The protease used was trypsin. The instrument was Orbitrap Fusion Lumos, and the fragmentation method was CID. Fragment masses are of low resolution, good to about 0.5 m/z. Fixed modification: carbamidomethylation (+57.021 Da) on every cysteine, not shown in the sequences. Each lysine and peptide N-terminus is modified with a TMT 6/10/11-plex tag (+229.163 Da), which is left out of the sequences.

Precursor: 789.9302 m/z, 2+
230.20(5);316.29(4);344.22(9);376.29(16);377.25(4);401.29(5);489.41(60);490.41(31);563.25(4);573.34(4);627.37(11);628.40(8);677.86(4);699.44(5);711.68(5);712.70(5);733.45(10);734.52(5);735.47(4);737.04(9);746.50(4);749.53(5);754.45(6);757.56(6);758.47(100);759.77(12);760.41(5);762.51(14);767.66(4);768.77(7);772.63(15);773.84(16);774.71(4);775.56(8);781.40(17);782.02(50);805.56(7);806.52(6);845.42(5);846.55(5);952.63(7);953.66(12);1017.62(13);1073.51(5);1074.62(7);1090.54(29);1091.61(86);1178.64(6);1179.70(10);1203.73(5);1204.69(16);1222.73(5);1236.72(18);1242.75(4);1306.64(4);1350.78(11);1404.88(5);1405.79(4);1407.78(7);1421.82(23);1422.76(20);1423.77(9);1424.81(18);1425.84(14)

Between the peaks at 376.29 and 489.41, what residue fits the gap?
Gap of 113.12 observed, consistent with residue mass 113.08 for leucine or isoleucine (L/I).

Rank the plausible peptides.
NGPEFSNDIK
How sure: 99%

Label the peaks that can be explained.
316.29 -> a1; 344.22 -> b1; 376.29 -> y1; 377.25 -> y1 13C; 401.29 -> b2; 489.41 -> y2; 627.37 -> b4; 746.50 -> a5; 757.56 -> b5-NH3; 805.56 -> y5; 952.63 -> y6; 1073.51 -> b8-NH3; 1090.54 -> b8; 1178.64 -> y8; 1203.73 -> b9